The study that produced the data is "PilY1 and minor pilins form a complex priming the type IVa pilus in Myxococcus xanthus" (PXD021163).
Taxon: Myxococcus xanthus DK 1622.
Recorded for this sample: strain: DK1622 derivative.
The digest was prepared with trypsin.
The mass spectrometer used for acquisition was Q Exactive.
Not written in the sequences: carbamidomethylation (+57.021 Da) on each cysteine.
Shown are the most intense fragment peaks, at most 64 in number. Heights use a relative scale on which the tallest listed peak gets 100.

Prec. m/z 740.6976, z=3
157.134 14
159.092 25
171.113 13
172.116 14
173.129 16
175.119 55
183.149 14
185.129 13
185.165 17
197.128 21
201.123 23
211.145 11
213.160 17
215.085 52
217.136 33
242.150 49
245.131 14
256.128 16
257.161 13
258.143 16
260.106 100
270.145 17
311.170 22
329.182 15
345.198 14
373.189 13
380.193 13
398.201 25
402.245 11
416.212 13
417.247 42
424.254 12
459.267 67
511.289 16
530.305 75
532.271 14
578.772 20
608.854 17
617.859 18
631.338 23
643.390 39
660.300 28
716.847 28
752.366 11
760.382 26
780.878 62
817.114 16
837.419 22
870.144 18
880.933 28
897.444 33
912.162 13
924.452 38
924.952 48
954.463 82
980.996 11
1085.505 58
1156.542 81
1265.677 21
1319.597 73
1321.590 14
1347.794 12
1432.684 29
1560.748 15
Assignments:
* 175.12 = y1 +R
* 417.25 = y3 +LE
* 532.27 = y4 +D
* 631.34 = y5 +V
* 760.38 = y6 +E
* 897.44 = y7 +H
* 954.46 = y8 +G
* 1085.51 = y9 +M
* 1156.54 = y10 +A
* 578.77 = y10++
* 1319.60 = y11 +Y
* 660.30 = y11++
* 1432.68 = y12 +L
* 716.85 = y12++
* 752.37 = y13++ +A
* 1560.75 = y14 +G
* 780.88 = y14++
* 837.42 = y15++ +L
* 880.93 = y16++ +S
* 924.45 = y17++ +S
* 981.00 = y18++ +L
* 260.11 = b3 +GAM
* 373.19 = b4 +L
* 345.20 = a4
* 157.13 = internal AL-CO
* 171.11 = internal LG
* 173.13 = internal LS-CO
* 185.13 = internal AL
* 201.12 = internal LS
* 217.14 = internal ML-CO
* 242.15 = internal LGA
* 245.13 = internal ML
* 258.14 = internal SLG
* 329.18 = internal SLGA
* 924.95 = y17++ isotope
Candidate: GAMLSSLGALYAMGHEVDLER (firm, 99%)
Mods: none | Molecular formula: C95H154N26O31S2 | Error: -0.2 ppm | Intensity explained: 64% | Protein: Polyketide synthase (MXAN_4528, Q1D3S7) | Location: 870-890 | Order not fixed by the main ion series: G1-M3, L19-E20